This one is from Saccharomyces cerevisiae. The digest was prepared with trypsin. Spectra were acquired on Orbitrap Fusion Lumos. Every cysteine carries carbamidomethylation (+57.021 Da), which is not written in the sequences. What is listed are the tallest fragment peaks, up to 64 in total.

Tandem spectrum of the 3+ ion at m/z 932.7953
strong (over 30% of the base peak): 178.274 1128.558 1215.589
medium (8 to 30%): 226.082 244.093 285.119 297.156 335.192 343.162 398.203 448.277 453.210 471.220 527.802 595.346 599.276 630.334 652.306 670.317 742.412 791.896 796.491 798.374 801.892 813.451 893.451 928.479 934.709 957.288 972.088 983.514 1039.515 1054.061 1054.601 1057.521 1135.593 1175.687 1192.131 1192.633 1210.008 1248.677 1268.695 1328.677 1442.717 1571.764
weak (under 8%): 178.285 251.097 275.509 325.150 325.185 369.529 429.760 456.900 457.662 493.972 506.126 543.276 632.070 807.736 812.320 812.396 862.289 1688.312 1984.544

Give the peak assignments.
226.082 [b2-H2O], 244.093 [b2], 325.150 [b3-H2O], 335.192 [y3], 343.162 [b3], 448.277 [y4], 453.210 [b4-H2O], 471.220 [b4], 595.346 [y5], 599.276 [b5], 652.306 [b6-H2O], 670.317 [b6], 742.412 [y6], 798.374 [b7], 813.451 [y7], 893.451 [b8-H2O], 928.479 [y8], 1039.515 [b9], 1057.521 [y9], 1128.558 [y10], 1215.589 [y11], 1328.677 [y12], 1442.717 [y13], 1571.764 [y14]

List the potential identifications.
{"ENVQQAQLQSVENLSAEDAFFISTK": "high"}

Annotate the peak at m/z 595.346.
Peak at m/z 595.346, assigned y5: the last 5 residues (FISTK), charge 1+.

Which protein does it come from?
Cerevisin (PRB1, P09232), residues 201 to 225.